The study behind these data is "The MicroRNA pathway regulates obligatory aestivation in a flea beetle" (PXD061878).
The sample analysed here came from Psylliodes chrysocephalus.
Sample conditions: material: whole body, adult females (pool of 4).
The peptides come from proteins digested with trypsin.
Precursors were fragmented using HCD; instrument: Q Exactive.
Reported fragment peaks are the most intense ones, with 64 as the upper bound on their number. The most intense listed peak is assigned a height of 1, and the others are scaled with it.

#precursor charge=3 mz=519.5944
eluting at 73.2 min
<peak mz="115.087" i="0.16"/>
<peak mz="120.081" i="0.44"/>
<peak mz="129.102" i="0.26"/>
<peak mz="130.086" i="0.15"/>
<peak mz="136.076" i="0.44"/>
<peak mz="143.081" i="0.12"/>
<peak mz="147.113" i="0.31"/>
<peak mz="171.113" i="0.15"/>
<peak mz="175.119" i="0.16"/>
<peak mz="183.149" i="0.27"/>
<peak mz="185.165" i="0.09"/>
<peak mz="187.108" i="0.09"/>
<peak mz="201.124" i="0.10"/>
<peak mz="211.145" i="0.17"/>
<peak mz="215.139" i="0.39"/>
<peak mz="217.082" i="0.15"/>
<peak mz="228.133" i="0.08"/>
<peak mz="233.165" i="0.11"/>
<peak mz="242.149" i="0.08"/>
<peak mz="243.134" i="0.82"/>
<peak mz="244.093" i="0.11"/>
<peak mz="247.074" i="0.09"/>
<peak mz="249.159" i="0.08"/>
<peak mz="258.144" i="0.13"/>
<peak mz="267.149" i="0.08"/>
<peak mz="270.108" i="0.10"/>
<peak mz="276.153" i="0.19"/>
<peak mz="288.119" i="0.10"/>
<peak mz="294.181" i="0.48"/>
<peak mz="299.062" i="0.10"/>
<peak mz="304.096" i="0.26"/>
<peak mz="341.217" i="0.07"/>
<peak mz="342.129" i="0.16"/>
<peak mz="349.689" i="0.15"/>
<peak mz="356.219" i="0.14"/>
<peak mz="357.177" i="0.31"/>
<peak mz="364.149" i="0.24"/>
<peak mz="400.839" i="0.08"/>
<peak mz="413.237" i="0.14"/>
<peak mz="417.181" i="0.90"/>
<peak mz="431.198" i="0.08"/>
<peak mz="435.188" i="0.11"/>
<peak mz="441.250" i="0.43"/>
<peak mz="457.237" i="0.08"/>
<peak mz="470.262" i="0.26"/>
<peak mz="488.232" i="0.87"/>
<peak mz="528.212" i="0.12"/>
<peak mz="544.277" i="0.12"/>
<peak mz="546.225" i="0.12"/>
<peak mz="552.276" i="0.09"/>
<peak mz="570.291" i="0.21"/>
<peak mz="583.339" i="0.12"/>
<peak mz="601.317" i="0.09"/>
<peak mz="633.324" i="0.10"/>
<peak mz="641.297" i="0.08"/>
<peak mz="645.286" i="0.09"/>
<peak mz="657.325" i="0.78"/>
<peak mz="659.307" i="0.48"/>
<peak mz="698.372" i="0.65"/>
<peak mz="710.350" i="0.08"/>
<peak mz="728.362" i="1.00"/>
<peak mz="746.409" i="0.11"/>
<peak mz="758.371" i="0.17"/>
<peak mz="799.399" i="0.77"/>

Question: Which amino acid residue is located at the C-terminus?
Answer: Lysine, written K.

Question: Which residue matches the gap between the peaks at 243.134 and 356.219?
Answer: The residue mass of leucine or isoleucine (L/I) is 113.084, which matches the gap of 113.085.

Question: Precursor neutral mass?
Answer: The calculation (m/z − 1.00728) × 3 returns 1555.761 Da.

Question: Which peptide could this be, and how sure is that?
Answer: IEIGMDVAASEFFK
Match confidence: near certain, 99%

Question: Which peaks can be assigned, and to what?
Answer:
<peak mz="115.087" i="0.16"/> [int AA-CO]
<peak mz="120.081" i="0.44"/> [immonium F]
<peak mz="129.102" i="0.26"/> [y1-H2O]
<peak mz="130.086" i="0.15"/> [y1-NH3]
<peak mz="136.076" i="0.44"/> [none]
<peak mz="143.081" i="0.12"/> [int AA]
<peak mz="147.113" i="0.31"/> [y1]
<peak mz="171.113" i="0.15"/> [int IG]
<peak mz="175.119" i="0.16"/> [none]
<peak mz="183.149" i="0.27"/> [none]
<peak mz="185.165" i="0.09"/> [none]
<peak mz="187.108" i="0.09"/> [none]
<peak mz="201.124" i="0.10"/> [none]
<peak mz="211.145" i="0.17"/> [none]
<peak mz="215.139" i="0.39"/> [a2]
<peak mz="217.082" i="0.15"/> [int SE]
<peak mz="228.133" i="0.08"/> [none]
<peak mz="233.165" i="0.11"/> [none]
<peak mz="242.149" i="0.08"/> [int VAA]
<peak mz="243.134" i="0.82"/> [b2]
<peak mz="244.093" i="0.11"/> [none]
<peak mz="247.074" i="0.09"/> [int MD]
<peak mz="249.159" i="0.08"/> [none]
<peak mz="258.144" i="0.13"/> [none]
<peak mz="267.149" i="0.08"/> [none]
<peak mz="270.108" i="0.10"/> [int ASE-H2O]
<peak mz="276.153" i="0.19"/> [none]
<peak mz="288.119" i="0.10"/> [int ASE]
<peak mz="294.181" i="0.48"/> [y2]
<peak mz="299.062" i="0.10"/> [none]
<peak mz="304.096" i="0.26"/> [int GMD]
<peak mz="341.217" i="0.07"/> [none]
<peak mz="342.129" i="0.16"/> [none]
<peak mz="349.689" i="0.15"/> [none]
<peak mz="356.219" i="0.14"/> [b3]
<peak mz="357.177" i="0.31"/> [none]
<peak mz="364.149" i="0.24"/> [int SEF]
<peak mz="400.839" i="0.08"/> [none]
<peak mz="413.237" i="0.14"/> [b4]
<peak mz="417.181" i="0.90"/> [int IGMD]
<peak mz="431.198" i="0.08"/> [int EIGM]
<peak mz="435.188" i="0.11"/> [int ASEF]
<peak mz="441.250" i="0.43"/> [y3]
<peak mz="457.237" i="0.08"/> [none]
<peak mz="470.262" i="0.26"/> [none]
<peak mz="488.232" i="0.87"/> [none]
<peak mz="528.212" i="0.12"/> [none]
<peak mz="544.277" i="0.12"/> [b5]
<peak mz="546.225" i="0.12"/> [none]
<peak mz="552.276" i="0.09"/> [y4-H2O]
<peak mz="570.291" i="0.21"/> [y4]
<peak mz="583.339" i="0.12"/> [none]
<peak mz="601.317" i="0.09"/> [none]
<peak mz="633.324" i="0.10"/> [none]
<peak mz="641.297" i="0.08"/> [b6-H2O]
<peak mz="645.286" i="0.09"/> [none]
<peak mz="657.325" i="0.78"/> [y5]
<peak mz="659.307" i="0.48"/> [b6]
<peak mz="698.372" i="0.65"/> [none]
<peak mz="710.350" i="0.08"/> [y6-H2O]
<peak mz="728.362" i="1.00"/> [y6]
<peak mz="746.409" i="0.11"/> [none]
<peak mz="758.371" i="0.17"/> [b7]
<peak mz="799.399" i="0.77"/> [y7]
Probable second peptide in the scan: LDQLIYIPLPDEK, charge 3, m/z 519.62; its peaks: y2 276.153, b3 357.177, b4 470.262, y4 488.232, y5 601.317, y6 698.372, b6 746.409